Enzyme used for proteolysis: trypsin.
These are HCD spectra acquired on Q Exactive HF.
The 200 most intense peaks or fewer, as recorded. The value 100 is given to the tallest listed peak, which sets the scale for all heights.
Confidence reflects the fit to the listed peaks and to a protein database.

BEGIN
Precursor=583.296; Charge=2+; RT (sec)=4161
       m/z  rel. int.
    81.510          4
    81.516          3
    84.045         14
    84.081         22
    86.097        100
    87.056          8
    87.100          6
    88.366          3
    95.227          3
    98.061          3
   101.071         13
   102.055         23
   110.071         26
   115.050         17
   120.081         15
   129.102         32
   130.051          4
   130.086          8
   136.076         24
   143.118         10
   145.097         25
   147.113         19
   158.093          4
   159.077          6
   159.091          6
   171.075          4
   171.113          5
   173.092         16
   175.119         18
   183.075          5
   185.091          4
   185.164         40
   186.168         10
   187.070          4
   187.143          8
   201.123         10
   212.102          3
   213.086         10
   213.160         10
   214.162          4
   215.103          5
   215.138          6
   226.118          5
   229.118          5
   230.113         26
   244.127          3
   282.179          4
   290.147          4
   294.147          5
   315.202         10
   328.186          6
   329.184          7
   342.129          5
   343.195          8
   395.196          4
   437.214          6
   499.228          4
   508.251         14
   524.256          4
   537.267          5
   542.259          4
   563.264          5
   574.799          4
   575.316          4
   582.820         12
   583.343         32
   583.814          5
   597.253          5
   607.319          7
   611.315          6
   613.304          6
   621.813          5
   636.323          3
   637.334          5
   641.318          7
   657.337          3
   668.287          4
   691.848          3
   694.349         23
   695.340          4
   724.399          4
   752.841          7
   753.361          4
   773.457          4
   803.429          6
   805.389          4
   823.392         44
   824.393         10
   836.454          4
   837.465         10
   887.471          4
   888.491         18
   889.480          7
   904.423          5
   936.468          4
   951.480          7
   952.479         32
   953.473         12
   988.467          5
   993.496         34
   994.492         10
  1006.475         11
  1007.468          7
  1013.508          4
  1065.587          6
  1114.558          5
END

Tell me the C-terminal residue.
Residue: arginine (R).

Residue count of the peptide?
It has 11 residues.

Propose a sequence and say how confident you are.
TAGIESVAFDR 99%

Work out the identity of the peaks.
84.045 [E-H2O immonium]; 86.097 [L/I immonium]; 87.100 [L/I immonium 13C]; 102.055 [E immonium]; 120.081 [F immonium]; 145.097 [a2]; 158.093 [y1-NH3]; 173.092 [b2]; 175.119 [y1]; 212.102 [b3-H2O]; 230.113 [b3]; 290.147 [y2]; 315.202 [a4]; 343.195 [b4]; 437.214 [y3]; 508.251 [y4]; 524.256 [y10-NH3++]; 607.319 [y5]; 694.349 [y6]; 805.389 [y7-H2O]; 823.392 [y7]; 824.393 [y7 13C]; 936.468 [y8]; 993.496 [y9]; 994.492 [y9 13C]